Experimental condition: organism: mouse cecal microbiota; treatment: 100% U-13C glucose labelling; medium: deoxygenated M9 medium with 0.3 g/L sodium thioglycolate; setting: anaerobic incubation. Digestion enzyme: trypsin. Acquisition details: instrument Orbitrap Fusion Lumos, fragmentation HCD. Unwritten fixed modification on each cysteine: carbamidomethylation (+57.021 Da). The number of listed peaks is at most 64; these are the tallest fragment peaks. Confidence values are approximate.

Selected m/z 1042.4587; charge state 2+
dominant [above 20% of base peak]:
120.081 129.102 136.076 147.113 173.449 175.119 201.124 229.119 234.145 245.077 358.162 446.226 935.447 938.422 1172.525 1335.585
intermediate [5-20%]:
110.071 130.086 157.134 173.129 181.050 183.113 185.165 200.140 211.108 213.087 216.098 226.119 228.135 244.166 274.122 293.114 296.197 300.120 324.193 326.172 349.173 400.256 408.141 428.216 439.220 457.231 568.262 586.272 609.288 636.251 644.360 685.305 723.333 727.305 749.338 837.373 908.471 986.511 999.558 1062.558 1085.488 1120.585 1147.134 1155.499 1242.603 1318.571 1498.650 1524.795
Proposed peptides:
  EVIDEYYSFTNNYPDSK [secure, 99%]
Modified residues: none
Chemical formula: C94H130N20O34
Calculated monoisotopic mass: 2082.9058 Da
Backbone bonds with an ion: 14 of 16
Order taken from the database: E1-V2, I3-D4
Marked peaks:
m/z 120.08: imm(F)
m/z 129.10: y1-H2O
m/z 130.09: y1-NH3
m/z 136.08: imm(Y)
m/z 147.11: y1
m/z 201.12: a2
m/z 211.11: b2-H2O
m/z 213.09: int(PD)
m/z 216.10: int(TN)
m/z 229.12: b2
m/z 234.15: y2
m/z 245.08: int(DE)
m/z 293.11: int(EY)
m/z 300.12: int(PDS)
m/z 324.19: b3-H2O
m/z 349.17: y3
m/z 358.16: int(IDE)
m/z 408.14: int(DEY)
m/z 428.22: y4-H2O
m/z 439.22: b4-H2O
m/z 446.23: y4
m/z 457.23: b4
m/z 568.26: b5-H2O
m/z 586.27: b5
m/z 609.29: y5
m/z 723.33: y6
m/z 749.34: b6
m/z 837.37: y7
m/z 938.42: y8
m/z 1085.49: y9
m/z 1155.50: y10-NH3
m/z 1172.53: y10
m/z 1318.57: y11-NH3
m/z 1335.59: y11
m/z 1498.65: y12